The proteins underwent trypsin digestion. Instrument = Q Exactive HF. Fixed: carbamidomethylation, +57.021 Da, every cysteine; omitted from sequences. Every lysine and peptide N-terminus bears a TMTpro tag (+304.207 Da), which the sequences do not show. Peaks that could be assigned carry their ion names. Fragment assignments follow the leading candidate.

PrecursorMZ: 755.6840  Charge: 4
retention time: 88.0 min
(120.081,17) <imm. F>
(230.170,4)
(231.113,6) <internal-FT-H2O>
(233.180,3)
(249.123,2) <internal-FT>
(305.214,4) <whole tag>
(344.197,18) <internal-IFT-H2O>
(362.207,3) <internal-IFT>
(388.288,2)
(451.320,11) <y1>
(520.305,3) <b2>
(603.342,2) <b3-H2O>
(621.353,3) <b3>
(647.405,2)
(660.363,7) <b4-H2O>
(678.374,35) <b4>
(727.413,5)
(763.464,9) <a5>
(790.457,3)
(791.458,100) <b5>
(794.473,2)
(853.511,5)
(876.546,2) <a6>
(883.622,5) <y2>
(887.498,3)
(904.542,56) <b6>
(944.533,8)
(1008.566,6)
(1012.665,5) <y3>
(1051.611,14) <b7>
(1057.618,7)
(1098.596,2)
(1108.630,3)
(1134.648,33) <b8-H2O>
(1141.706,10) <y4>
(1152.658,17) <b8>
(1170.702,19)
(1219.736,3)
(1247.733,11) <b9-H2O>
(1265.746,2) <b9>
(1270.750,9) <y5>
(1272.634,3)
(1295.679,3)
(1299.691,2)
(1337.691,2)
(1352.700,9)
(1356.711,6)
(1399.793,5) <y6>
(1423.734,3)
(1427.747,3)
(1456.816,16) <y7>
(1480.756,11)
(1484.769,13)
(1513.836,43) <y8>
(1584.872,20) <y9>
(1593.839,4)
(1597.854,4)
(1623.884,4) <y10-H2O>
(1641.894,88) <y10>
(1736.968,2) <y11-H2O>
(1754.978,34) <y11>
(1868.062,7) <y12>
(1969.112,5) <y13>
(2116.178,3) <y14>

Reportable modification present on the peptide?
No reportable modification.

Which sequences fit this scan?
SQTGIIFTLLGAGGEEEEKK (confidence 99%)

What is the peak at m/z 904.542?
m/z 904.542 is assigned as b6, that is, the first 6 residues (SQTGII), charge 1+.

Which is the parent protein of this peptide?
Plasma membrane calcium-transporting ATPase 2 (Atp2b2, P11506), residues 280 to 299; the same sequence is also encoded elsewhere (other genes: 2).

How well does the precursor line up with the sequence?
The theoretical value, m/z 755.6838, yields a relative error of +0.3 ppm.